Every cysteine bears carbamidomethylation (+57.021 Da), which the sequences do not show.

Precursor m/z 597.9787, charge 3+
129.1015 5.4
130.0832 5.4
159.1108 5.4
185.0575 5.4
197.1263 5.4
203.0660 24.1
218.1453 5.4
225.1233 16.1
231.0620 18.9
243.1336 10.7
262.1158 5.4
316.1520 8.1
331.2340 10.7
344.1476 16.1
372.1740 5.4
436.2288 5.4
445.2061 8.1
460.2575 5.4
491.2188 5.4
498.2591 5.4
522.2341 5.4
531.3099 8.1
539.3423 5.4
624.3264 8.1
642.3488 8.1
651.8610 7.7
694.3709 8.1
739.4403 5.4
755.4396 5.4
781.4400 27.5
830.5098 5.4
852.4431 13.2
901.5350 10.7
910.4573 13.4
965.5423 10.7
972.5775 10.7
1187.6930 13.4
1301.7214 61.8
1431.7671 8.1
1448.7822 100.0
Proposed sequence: DDLFNTNASIVRDLAK 0.90
PTMs: none
Labelled peaks:
1448.78  y13
1301.72  y12
781.44  y14++
203.07  a2
231.06  b2
344.15  b3
1187.69  y11
331.23  y3
901.54  y8
972.58  y9
1431.77  y13-NH3
316.15  a3
642.35  y12-H2O++
129.10  y1-H2O
491.22  b4

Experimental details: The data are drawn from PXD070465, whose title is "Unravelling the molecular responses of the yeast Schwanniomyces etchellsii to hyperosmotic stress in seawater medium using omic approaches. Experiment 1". The sample: organism: Schwanniomyces etchellsii; strain: CECT 11406; material: yeast cells. Digestion protease: trypsin. Which instrument? TripleTOF 6600+.